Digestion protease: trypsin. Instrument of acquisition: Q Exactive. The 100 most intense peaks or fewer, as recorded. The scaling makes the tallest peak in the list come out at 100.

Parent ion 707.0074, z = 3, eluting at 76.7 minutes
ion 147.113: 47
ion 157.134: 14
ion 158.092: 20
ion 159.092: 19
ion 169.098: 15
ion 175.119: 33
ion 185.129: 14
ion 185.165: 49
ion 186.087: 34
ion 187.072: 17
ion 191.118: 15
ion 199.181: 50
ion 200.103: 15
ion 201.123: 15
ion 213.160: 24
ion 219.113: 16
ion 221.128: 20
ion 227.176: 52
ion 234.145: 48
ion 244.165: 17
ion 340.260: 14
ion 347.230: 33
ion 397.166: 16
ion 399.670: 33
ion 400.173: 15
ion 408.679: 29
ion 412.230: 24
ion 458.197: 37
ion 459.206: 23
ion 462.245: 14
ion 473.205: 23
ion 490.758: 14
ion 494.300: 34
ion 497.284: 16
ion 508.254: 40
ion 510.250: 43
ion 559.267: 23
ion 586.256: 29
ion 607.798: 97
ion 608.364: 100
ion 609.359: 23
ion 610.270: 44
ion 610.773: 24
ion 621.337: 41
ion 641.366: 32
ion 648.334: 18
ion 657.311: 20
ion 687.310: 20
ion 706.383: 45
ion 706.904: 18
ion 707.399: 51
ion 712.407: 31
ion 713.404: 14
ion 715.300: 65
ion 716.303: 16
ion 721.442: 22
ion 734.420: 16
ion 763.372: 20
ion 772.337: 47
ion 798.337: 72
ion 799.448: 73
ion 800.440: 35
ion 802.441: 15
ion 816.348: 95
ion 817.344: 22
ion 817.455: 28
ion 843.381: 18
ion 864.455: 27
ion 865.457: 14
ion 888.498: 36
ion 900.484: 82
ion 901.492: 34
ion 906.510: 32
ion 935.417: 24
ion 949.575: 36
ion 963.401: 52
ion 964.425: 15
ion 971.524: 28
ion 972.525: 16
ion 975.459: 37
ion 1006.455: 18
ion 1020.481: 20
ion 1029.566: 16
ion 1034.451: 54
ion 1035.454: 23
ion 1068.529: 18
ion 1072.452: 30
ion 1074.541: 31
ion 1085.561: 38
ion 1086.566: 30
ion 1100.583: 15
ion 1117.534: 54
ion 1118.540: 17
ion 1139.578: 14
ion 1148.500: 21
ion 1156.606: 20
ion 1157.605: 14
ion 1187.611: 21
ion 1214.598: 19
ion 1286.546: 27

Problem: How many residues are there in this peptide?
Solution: Its length is 19 residues.

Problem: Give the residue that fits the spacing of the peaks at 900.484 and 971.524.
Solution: Here the gap is 71.040, a match for alanine (A) with its residue mass of 71.037.

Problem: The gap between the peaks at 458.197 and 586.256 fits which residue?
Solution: The gap comes to 128.059. The residue that fits is glutamine (Q), residue mass 128.059.

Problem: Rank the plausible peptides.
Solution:
1. ARDDQETFANATSAFFLSK | 99%

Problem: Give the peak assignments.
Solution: y1 = 147.113 | y2 = 234.145 | y3 = 347.230 | y4 = 494.300 | y5 = 641.366 | y6 = 712.407 | y7 = 799.448 | y8 = 900.484 | y9 = 971.524 | y10 = 1085.561 | y11 = 1156.606 | b4 = 458.197 | b5 = 586.256 | b6 = 715.300 | b7 = 816.348 | b7++ = 408.679 | b9 = 1034.451 | b10 = 1148.500 | b11++ = 610.270 | y10-NH3 = 1068.529 | y11-NH3 = 1139.578 | b7-H2O = 798.337 | b7-H2O++ = 399.670 | b8-H2O++ = 473.205 | a6 = 687.310 | a9 = 1006.455 | b7-H2O++ isotope = 400.173 | b11++ isotope = 610.773 | y6 isotope = 713.404 | b6 isotope = 716.303 | y8 isotope = 901.492 | y9 isotope = 972.525 | b9 isotope = 1035.454 | y10 isotope = 1086.566 | y11 isotope = 1157.605

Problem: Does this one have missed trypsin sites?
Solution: Number missed: 1, directly after R2.

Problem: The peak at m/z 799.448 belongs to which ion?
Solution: At m/z 799.448: y7, corresponding to the last 7 residues (SAFFLSK), charge 1+.

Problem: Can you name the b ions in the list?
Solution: b4, b5, b6, b7, b9, b10 and b11.

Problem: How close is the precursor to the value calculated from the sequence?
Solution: theoretical_mz=707.0079; error=-0.7 ppm.